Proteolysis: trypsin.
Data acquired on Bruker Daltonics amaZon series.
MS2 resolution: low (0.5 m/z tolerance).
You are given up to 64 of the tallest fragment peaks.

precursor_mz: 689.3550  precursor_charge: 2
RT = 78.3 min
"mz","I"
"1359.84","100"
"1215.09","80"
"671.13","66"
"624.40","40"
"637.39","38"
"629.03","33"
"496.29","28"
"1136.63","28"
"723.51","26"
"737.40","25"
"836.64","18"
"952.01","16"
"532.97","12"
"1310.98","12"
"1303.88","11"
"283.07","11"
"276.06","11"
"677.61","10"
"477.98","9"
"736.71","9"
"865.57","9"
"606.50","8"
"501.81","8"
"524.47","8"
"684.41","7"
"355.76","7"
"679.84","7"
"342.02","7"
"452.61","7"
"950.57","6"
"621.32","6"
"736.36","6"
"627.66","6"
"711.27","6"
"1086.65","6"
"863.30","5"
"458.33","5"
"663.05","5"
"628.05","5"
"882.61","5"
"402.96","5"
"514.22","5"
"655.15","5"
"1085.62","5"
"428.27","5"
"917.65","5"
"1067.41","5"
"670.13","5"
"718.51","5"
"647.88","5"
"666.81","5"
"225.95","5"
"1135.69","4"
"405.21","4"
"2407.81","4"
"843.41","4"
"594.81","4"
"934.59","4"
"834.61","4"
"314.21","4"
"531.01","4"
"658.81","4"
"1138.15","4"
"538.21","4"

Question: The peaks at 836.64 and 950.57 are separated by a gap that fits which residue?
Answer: The residue matching the gap of 113.93 is asparagine (N), residue mass 114.04.

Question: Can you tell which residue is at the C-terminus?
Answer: Lysine (K).

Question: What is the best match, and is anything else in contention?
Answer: EIANNLVQGYEK
Estimated confidence: 99%

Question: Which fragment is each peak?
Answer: 276.06 = y2+; 314.21 = b3+; 428.27 = b4+; 496.29 = y4+; 514.22 = a5+; 524.47 = b5-H2O+; 532.97 = y9++; 606.50 = y5-H2O+; 624.40 = y5+; 637.39 = b6-H2O+; 723.51 = y6+; 736.71 = b7-H2O+; 737.40 = b7-NH3+; 836.64 = y7+; 865.57 = b8-NH3+; 882.61 = b8+; 950.57 = y8+; 1085.62 = b10-NH3+; 1135.69 = y10+